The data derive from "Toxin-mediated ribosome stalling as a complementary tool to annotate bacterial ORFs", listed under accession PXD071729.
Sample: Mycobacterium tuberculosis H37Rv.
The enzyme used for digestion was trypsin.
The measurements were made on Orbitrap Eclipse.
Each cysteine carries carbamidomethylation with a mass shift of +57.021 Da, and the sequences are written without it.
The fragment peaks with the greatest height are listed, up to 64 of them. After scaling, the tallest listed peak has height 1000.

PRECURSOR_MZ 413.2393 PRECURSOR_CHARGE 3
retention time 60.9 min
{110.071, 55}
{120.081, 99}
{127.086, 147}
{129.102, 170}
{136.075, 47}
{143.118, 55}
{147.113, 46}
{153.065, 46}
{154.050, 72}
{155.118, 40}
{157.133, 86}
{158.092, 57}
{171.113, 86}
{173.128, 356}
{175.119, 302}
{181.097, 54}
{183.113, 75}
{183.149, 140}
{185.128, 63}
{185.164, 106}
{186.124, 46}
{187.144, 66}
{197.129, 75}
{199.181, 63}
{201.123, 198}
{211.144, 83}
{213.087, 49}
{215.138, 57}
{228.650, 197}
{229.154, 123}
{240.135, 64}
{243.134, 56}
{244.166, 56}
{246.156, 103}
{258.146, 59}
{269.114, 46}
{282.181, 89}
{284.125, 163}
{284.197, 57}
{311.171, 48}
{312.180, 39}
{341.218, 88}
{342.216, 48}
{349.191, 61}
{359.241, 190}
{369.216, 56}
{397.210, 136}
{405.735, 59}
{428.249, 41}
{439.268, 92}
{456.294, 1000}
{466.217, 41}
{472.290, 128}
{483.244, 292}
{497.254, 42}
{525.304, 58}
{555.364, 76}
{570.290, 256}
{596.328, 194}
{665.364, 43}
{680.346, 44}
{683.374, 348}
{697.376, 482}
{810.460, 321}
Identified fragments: 110.071 is immonium H; 158.092 is y1-NH3; 175.119 is y1; 240.135 is internal-GVT-H2O; 258.146 is internal-GVT; 311.171 is b4-H2O; 312.180 is y2; 349.191 is y6(2+); 405.735 is y7(2+); 428.249 is b5; 466.217 is y4-NH3; 483.244 is y4; 596.328 is y5; 680.346 is y6-NH3; 697.376 is y6; 810.460 is y7
Best candidate: AGVTVITLGNHR
Estimated probability: 99%
Mods: none
Molecular formula: C53H92N18O16
Explained intensity: 27%
Bond coverage: 6 of 11
From protein: ESX-1 secretion system protein EccCa1 (eccCa1, P9WNB3)
Species: Mycobacterium tuberculosis
Observed mass: 1236.696 Da
Residues the ladder does not order: A1-V5, G9-N10